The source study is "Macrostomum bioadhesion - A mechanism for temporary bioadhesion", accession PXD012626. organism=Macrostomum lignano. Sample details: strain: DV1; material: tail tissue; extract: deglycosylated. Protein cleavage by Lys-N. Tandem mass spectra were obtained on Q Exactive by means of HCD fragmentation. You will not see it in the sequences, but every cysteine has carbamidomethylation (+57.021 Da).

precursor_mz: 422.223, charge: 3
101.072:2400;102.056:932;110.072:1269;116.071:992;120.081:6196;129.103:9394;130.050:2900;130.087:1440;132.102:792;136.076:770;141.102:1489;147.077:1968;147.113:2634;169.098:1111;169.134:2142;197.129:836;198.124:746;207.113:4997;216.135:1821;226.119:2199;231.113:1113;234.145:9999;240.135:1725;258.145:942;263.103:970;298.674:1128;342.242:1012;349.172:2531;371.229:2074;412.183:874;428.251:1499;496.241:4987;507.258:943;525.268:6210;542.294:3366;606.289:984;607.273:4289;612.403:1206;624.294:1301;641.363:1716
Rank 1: KEIGNVQFDSK - confident, 99%
Explained intensity: 71%
Observed mass: 1263.647 Da
Residues whose order the peaks leave open: K1-E2
Peak labels:
234.145	y2
129.103	y1-H2O
525.268	b5-NH3
120.081	imm. F
496.241	y4
607.273	y5-NH3
542.294	b5
147.113	y1
349.172	y3
101.072	imm. Q
371.229	b3
216.135	y2-H2O
240.135	b2-H2O
641.363	b6
428.251	b4
130.087	y1-NH3
624.294	y5
606.289	y5-H2O
263.103	int FD
507.258	b9-H2O++
258.145	b2
102.056	imm. E